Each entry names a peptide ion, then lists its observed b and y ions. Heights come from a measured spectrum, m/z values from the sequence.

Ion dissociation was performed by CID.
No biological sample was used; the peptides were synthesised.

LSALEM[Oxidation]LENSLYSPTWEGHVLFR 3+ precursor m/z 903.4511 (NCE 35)
-----
272.16/5.0 [b3]
322.19/2.0 [y2]
364.71/1.0 [y6^2]
385.24/5.0 [b4]
435.27/12.0 [y3]
514.29/9.0 [b5]
522.27/8.0 [y8^2]
534.34/4.0 [y4]
572.80/6.0 [y9^2]
621.32/46.0 [y10^2]
661.32/14.0 [b6]
664.84/81.0 [y11^2]
671.40/7.0 [y5]
728.42/22.0 [y6]
746.37/58.0 [y12^2]
774.41/15.0 [b7]
802.91/26.0 [y13^2]
846.43/68.0 [y14^2]
857.46/23.0 [y7]
967.97/79.0 [y16^2]
1017.49/15.0 [b9]
1024.52/65.0 [y17^2]
1043.54/7.0 [y8]
1088.01/4.0 [b19^2]
1098.03/77.0 [y18^2]
1104.52/7.0 [b10]
1137.54/4.0 [b20^2]
1144.59/8.0 [y9]
1162.55/100.0 [y19^2]
1194.08/6.0 [b21^2]
1217.61/9.0 [b11]
1219.10/19.0 [y20^2]
1241.64/20.0 [y10]
1254.61/20.0 [y21^2]
1267.62/7.0 [b22^2]
1298.13/6.0 [y22^2]
1328.67/13.0 [y11]
1380.67/11.0 [b12]
1467.70/5.0 [b13]
1491.74/9.0 [y12]
1564.76/3.0 [b14]
1604.82/1.0 [y13]
1691.85/1.0 [y14]
-----

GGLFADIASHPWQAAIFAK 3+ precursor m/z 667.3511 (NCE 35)
-----
228.13/4.0 [b3]
375.20/4.0 [b4]
446.24/5.0 [b5]
516.29/9.0 [y9^2]
549.34/1.0 [y5]
561.27/2.0 [b6]
584.82/8.0 [y10^2]
620.38/2.0 [y6]
628.33/15.0 [y11^2]
674.35/2.0 [b7]
720.39/7.0 [y13^2]
726.36/2.0 [b14^2]
745.39/5.0 [b8]
748.44/1.0 [y7]
777.91/25.0 [y14^2]
813.43/54.0 [y15^2]
832.42/3.0 [b9]
886.96/100.0 [y16^2]
943.50/2.0 [y17^2]
969.48/2.0 [b10]
1031.57/5.0 [y9]
-----

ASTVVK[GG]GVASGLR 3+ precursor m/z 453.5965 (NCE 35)
-----
159.08/4.5 [b2]
175.12/2.3 [y1]
216.63/2.3 [y4^2]
252.15/13.6 [y5^2]
260.12/2.3 [b3]
288.20/4.5 [y2]
301.68/4.5 [y6^2]
330.20/4.5 [y7^2]
345.22/36.4 [y3]
350.70/6.8 [b6^2]
359.19/15.9 [b4]
379.21/2.3 [b7^2]
428.75/31.8 [b8^2]
432.26/65.9 [y4]
458.26/11.4 [b5]
464.27/6.8 [b9^2]
500.80/43.2 [y9^2]
503.29/100.0 [y5]
507.78/18.2 [b10^2]
550.33/31.8 [y10^2]
600.86/72.8 [y11^2]
602.36/11.4 [y6]
644.37/6.8 [y12^2]
659.38/9.1 [y7]
700.40/6.8 [b6]
757.42/4.5 [b7]
856.49/6.8 [b8]
-----

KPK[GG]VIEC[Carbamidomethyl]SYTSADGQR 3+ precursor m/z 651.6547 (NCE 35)
-----
226.15/1.0 [b2]
303.18/1.0 [y2]
340.73/3.0 [b5^2]
360.20/15.0 [y3]
367.68/4.0 [y7^2]
405.25/3.0 [b6^2]
449.21/4.0 [y8^2]
468.29/2.0 [b3]
475.23/25.0 [y4]
485.26/12.0 [b7^2]
492.72/1.0 [y9^2]
528.78/20.0 [b8^2]
546.26/30.0 [y5]
567.36/5.0 [b4]
572.74/9.0 [y10^2]
610.31/56.0 [b9^2]
633.30/100.0 [y6]
637.26/6.0 [y11^2]
660.83/13.0 [b10^2]
680.45/10.0 [b5]
693.80/2.0 [y12^2]
704.35/35.0 [b11^2]
734.34/57.0 [y7]
739.87/21.0 [b12^2]
743.34/1.0 [y13^2]
797.38/20.0 [b13^2]
809.49/10.0 [b6]
825.89/6.0 [b14^2]
864.40/4.0 [y14^2]
889.92/10.0 [b15^2]
897.41/10.0 [y8]
912.93/3.0 [y15^2]
969.52/3.0 [b7]
984.44/6.0 [y9]
1056.55/4.0 [b8]
1144.47/1.0 [y10]
1219.61/2.0 [b9]
-----

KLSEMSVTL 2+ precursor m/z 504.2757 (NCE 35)
-----
233.15/60.0 [y2]
242.19/3.0 [b2]
295.15/21.0 [b5^2]
329.22/3.0 [b3]
332.22/5.0 [y3]
388.20/3.0 [b7^2]
419.25/17.0 [y4]
438.73/81.0 [b8^2]
458.26/10.0 [b4]
550.29/8.0 [y5]
589.30/29.0 [b5]
676.33/10.0 [b6]
679.33/4.0 [y6]
766.37/4.0 [y7]
775.40/100.0 [b7]
876.45/77.0 [b8]
-----

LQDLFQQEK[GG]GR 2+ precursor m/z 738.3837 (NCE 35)
-----
232.14/15.0 [y2]
242.15/19.0 [b2]
357.18/43.0 [b3]
366.19/2.0 [y5^2]
430.22/3.0 [y6^2]
470.26/28.0 [b4]
474.28/43.0 [y3]
503.76/18.0 [y7^2]
560.30/100.0 [y8^2]
603.32/58.0 [y4]
617.33/62.0 [b5]
651.33/17.0 [b10^2]
681.84/94.0 [y10^2]
731.38/45.0 [y5]
745.39/18.0 [b6]
859.44/94.0 [y6]
873.45/29.0 [b7]
1002.49/15.0 [b8]
1006.51/93.0 [y7]
1119.59/41.0 [y8]
1234.62/55.0 [y9]
1244.63/19.0 [b9]
1301.65/17.0 [b10]
-----

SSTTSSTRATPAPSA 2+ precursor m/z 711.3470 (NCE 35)
-----
442.23/54.2 [y5]
539.26/2.8 [b11^2]
543.28/5.6 [y6]
551.23/1.4 [b6]
573.79/4.2 [y12^2]
574.78/1.4 [b12^2]
614.31/2.8 [y7]
623.31/2.8 [b13^2]
624.31/5.6 [y13^2]
652.28/1.4 [b7]
666.82/15.3 [b14^2]
667.83/18.1 [y14^2]
770.42/5.6 [y8]
808.38/4.2 [b8]
871.46/4.2 [y9]
879.42/6.9 [b9]
958.50/6.9 [y10]
980.46/100.0 [b10]
1045.53/5.6 [y11]
1146.57/1.4 [y12]
-----

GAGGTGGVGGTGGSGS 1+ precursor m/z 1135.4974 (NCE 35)
-----
465.19/7.0 [y6]
522.22/10.0 [y7]
557.27/2.0 [b8]
579.24/43.0 [y8]
614.29/4.0 [b9]
671.31/10.0 [b10]
678.31/14.0 [y9]
735.33/26.0 [y10]
772.36/5.0 [b11]
792.35/45.0 [y11]
829.38/12.0 [b12]
886.40/8.0 [b13]
893.40/25.0 [y12]
950.42/27.0 [y13]
973.43/16.0 [b14]
1007.44/100.0 [y14]
1030.45/32.0 [b15]
1078.48/3.0 [y15]
-----